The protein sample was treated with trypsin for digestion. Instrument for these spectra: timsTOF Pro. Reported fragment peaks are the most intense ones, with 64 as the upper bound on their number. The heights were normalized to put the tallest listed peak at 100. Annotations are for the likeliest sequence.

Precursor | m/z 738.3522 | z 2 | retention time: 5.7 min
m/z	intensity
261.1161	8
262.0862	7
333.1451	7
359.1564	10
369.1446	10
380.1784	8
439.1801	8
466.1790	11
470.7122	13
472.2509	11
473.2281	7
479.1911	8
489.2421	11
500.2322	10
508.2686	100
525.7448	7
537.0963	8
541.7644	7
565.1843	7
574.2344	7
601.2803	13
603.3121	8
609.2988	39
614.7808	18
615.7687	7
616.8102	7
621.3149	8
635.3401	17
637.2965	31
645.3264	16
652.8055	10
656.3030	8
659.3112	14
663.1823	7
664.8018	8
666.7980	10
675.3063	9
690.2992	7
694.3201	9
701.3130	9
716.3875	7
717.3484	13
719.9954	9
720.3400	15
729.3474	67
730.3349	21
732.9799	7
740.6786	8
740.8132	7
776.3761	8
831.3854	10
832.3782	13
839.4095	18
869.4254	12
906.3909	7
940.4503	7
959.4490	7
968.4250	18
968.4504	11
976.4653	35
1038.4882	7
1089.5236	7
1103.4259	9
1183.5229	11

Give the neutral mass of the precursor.
With 1.00728 as the proton mass, (m/z − 1.00728) × 2 = 1474.690 Da.

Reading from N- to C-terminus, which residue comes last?
Lysine, i.e. K.

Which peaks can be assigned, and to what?
508.2686: y4; 645.3264: y5; 839.4095: y7; 976.4653: y8; 659.3112: y11++; 500.2322: b5; 637.2965: b6; 694.3201: b7; 831.3854: b8; 968.4504: b9; 614.7808: b11++; 959.4490: y8-NH3; 369.1446: b4-H2O; 656.3030: b12-H2O++; 729.3474: precursor-H2O++

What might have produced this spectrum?
GTNNIHGHHPYTK
Assignment confidence: high

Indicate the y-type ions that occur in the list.
y4, y5, y7, y8 and y11.

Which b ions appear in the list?
b5, b6, b7, b8, b9 and b11.

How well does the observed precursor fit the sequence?
Using the theoretical m/z of 738.3606, one obtains an error of -11.3 ppm.

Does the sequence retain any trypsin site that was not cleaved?
No site was missed.